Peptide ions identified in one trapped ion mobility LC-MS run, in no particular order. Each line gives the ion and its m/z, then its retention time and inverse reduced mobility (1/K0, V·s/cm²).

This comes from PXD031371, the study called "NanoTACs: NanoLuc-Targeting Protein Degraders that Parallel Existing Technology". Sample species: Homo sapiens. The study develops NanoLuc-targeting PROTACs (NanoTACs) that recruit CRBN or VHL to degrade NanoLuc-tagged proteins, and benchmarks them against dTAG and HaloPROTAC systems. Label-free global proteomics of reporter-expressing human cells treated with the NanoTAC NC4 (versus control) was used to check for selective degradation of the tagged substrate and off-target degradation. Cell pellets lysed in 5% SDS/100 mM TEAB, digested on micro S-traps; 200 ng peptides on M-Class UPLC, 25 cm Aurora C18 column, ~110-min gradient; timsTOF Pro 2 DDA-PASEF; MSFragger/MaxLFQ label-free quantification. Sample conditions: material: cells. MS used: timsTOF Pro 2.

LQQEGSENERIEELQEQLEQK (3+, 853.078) RT 77.9 min; 1/K0 = 0.931
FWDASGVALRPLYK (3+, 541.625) RT 87.5 min; 1/K0 = 0.844
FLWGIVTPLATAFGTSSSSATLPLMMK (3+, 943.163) RT 118.5 min; 1/K0 = 1.183
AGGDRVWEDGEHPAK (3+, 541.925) RT 36.4 min; 1/K0 = 0.767
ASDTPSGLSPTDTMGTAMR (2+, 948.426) RT 69.2 min; 1/K0 = 1.097
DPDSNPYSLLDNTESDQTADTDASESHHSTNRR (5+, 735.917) RT 63.8 min; 1/K0 = 0.921
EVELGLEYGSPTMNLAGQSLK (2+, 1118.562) RT 96.0 min; 1/K0 = 1.193
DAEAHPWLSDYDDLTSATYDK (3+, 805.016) RT 92.2 min; 1/K0 = 0.944
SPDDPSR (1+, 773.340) RT 11.2 min; 1/K0 = 1.169
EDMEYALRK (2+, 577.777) RT 42.6 min; 1/K0 = 0.866
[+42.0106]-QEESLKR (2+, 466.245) RT 34.2 min; 1/K0 = 0.782
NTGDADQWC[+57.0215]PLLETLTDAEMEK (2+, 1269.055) RT 110.0 min; 1/K0 = 1.280
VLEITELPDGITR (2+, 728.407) RT 90.5 min; 1/K0 = 0.985
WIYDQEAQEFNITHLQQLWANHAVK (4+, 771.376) RT 104.4 min; 1/K0 = 0.966
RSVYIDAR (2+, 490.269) RT 33.1 min; 1/K0 = 0.824
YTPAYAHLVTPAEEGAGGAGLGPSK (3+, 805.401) RT 75.4 min; 1/K0 = 0.945
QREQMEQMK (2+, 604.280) RT 11.8 min; 1/K0 = 0.885
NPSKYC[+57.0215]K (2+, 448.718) RT 13.2 min; 1/K0 = 0.792
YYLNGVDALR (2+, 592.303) RT 72.7 min; 1/K0 = 0.884
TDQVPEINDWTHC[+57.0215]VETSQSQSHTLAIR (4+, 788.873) RT 86.1 min; 1/K0 = 0.947
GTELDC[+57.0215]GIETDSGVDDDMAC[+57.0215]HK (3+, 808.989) RT 65.3 min; 1/K0 = 0.948
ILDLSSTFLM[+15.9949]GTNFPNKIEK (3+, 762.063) RT 64.7 min; 1/K0 = 0.881
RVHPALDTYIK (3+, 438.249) RT 46.6 min; 1/K0 = 0.807
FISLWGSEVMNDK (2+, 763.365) RT 94.5 min; 1/K0 = 1.007
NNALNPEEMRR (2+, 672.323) RT 39.8 min; 1/K0 = 0.904
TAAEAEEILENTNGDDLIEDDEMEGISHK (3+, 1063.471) RT 94.8 min; 1/K0 = 1.031
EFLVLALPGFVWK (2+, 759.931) RT 115.1 min; 1/K0 = 1.005
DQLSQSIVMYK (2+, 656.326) RT 73.0 min; 1/K0 = 0.931
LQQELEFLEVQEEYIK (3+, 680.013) RT 100.7 min; 1/K0 = 0.903
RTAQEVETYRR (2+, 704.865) RT 12.3 min; 1/K0 = 0.946
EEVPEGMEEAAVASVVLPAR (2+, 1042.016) RT 97.9 min; 1/K0 = 1.155
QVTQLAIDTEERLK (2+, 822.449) RT 66.8 min; 1/K0 = 1.086
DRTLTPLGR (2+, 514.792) RT 41.8 min; 1/K0 = 0.831
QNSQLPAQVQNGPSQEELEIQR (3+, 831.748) RT 72.6 min; 1/K0 = 0.918
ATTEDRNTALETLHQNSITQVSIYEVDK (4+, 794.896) RT 83.2 min; 1/K0 = 0.970
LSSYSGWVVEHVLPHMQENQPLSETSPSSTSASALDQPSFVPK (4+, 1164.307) RT 101.9 min; 1/K0 = 1.097
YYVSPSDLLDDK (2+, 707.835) RT 83.9 min; 1/K0 = 0.983
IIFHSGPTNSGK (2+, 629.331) RT 36.2 min; 1/K0 = 0.902
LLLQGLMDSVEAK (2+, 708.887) RT 99.1 min; 1/K0 = 0.991
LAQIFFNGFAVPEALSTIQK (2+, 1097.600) RT 110.3 min; 1/K0 = 1.202
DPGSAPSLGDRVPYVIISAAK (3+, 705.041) RT 91.5 min; 1/K0 = 0.946
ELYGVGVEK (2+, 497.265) RT 51.1 min; 1/K0 = 0.819
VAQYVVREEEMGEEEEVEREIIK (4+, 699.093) RT 85.6 min; 1/K0 = 0.893
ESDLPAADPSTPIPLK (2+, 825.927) RT 78.8 min; 1/K0 = 1.041
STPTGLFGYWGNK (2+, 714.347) RT 89.1 min; 1/K0 = 0.934
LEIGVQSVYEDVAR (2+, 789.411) RT 90.1 min; 1/K0 = 1.014
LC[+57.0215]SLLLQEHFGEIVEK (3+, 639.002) RT 90.5 min; 1/K0 = 0.844
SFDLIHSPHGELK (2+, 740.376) RT 58.8 min; 1/K0 = 0.995
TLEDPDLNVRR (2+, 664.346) RT 49.1 min; 1/K0 = 0.938
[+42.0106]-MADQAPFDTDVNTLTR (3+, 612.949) RT 84.0 min; 1/K0 = 0.844
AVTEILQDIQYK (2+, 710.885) RT 87.6 min; 1/K0 = 0.977
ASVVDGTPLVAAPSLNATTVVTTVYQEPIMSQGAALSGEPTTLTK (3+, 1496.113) RT 110.0 min; 1/K0 = 1.308
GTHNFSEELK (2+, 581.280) RT 37.7 min; 1/K0 = 0.884
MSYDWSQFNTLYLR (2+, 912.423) RT 101.8 min; 1/K0 = 1.095
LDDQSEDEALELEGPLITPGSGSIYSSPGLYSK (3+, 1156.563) RT 105.2 min; 1/K0 = 1.082
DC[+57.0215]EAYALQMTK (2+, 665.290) RT 63.4 min; 1/K0 = 0.939
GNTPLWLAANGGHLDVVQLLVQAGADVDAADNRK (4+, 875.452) RT 111.5 min; 1/K0 = 1.050
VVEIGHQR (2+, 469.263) RT 34.8 min; 1/K0 = 0.826
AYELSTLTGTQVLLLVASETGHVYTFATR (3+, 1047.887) RT 115.4 min; 1/K0 = 1.217
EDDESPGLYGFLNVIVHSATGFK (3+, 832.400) RT 116.2 min; 1/K0 = 0.938
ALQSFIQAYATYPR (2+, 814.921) RT 92.8 min; 1/K0 = 1.105
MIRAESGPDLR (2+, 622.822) RT 64.7 min; 1/K0 = 0.906